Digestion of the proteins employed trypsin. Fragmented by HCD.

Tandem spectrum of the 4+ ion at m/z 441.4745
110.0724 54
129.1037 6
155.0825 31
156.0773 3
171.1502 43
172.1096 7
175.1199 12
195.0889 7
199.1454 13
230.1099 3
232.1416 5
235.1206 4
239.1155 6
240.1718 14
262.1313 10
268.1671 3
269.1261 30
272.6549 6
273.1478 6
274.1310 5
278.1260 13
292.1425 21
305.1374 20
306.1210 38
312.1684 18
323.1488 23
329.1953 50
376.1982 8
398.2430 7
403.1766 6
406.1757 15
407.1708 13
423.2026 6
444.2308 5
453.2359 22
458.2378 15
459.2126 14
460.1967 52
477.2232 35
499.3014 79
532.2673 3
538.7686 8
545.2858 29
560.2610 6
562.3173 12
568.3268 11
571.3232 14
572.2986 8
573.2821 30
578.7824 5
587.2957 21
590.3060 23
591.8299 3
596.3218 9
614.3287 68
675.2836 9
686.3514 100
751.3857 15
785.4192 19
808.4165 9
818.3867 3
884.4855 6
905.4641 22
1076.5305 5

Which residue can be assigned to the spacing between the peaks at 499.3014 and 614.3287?
The two peaks differ by 115.0273; this matches asparagine (N) with deamidation, residue mass 115.0269.

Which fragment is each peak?
* 110.0724 = imm(H)
* 155.0825 = int(PG)
* 175.1199 = y1
* 195.0889 = int(GH)
* 230.1099 = b5-H2O 2+
* 232.1416 = y2
* 235.1206 = int(HP)
* 239.1155 = b5 2+
* 268.1671 = int(PGI)
* 269.1261 = int(PGN)
* 292.1425 = int(GHP)
* 305.1374 = b3-H2O
* 306.1210 = b3-NH3
* 312.1684 = y3-NH3
* 323.1488 = b3
* 329.1953 = y3
* 376.1982 = y7 2+
* 403.1766 = b4-NH3
* 407.1708 = int(PGHN(deam))
* 423.2026 = int(HN(deam)GL)
* 453.2359 = y9 2+
* 459.2126 = b5-H2O
* 460.1967 = b5-NH3
* 477.2232 = b5
* 499.3014 = y5
* 538.7686 = y11 2+
* 560.2610 = int(PGNPGH)
* 572.2986 = b6-H2O
* 573.2821 = b6-NH3
* 578.7824 = y12-NH3 2+
* 587.2957 = y12 2+
* 590.3060 = b6
* 614.3287 = y6
* 751.3857 = y7
* 808.4165 = y8
* 905.4641 = y9
* 1076.5305 = y11

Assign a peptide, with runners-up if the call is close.
QGHPGIPGNPGHN(deam)GLPGR [99%]

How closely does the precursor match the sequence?
Calculation gives m/z 441.4738, hence an error of +1.7 ppm.

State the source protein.
Complement C1q and tumor necrosis factor-related protein 9A (C1QTNF9, P0C862), residues 25 to 42; it is shared, with other genes numbering 1.

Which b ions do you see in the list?
b3, b5 and b6.

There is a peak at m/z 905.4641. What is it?
Identity of m/z 905.4641: y9 - the last 9 residues (PGHNGLPGR), charge 1+.